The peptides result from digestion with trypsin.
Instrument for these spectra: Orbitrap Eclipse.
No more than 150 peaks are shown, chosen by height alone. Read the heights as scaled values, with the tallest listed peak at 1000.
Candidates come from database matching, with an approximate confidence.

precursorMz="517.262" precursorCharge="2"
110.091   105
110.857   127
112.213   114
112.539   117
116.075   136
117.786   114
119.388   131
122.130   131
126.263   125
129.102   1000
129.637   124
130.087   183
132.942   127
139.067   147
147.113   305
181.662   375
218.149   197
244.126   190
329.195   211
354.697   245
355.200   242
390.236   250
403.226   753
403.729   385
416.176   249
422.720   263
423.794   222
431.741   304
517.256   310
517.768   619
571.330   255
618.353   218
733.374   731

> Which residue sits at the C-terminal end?
K (lysine).

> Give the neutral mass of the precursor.
The calculation (m/z − 1.00728) × 2 returns 1032.509 Da.

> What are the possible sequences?
GDKDVETAAK - confident

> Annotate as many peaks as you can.
129.102 y1-H2O; 130.087 y1-NH3; 147.113 y1; 218.149 y2; 390.236 y4; 416.176 b4; 422.720 y8-NH3^2+; 618.353 y6; 733.374 y7

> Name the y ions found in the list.
y1, y2, y4, y6 and y7.

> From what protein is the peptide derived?
Tryptophan synthase beta chain (trpB, P9WFX9), residues 404 to 413.

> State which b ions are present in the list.
b4.